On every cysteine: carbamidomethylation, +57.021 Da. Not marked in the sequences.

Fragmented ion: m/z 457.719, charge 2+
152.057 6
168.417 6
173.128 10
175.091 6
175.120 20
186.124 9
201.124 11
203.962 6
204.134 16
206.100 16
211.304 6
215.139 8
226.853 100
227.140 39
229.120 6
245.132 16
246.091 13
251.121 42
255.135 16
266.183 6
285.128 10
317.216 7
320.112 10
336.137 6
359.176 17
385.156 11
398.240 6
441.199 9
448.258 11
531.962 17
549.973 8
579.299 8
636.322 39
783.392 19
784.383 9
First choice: MFGMMLGK
Probability: 99%
Chemical formula: C40H67N9O9S3 | Calculated monoisotopic mass: 913.4224 Da | Intensity explained: 30% | Cleavages seen: 6 of 7 | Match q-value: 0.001 | Species: Escherichia coli | Peptide ends: one end was not made by the enzyme | Stretches of unproven order: G7-K8
Fragment ions:
y(2)-H2O	186.124
y(2)	204.134
a(2)	251.121
y(3)	317.216
internal GMM	320.112
b(3)	336.137
y(4)	448.258
y(5)	579.299
y(6)	636.322
y(7)	783.392

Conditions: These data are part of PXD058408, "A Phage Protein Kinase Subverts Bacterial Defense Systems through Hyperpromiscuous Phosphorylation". Source species: Escherichia coli. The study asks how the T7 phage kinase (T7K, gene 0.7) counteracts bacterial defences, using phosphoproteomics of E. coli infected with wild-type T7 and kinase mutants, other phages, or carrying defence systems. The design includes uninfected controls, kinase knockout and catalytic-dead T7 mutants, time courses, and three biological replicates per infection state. Experimental condition: material: cells. The peptides result from digestion with trypsin. Fragmentation used: HCD.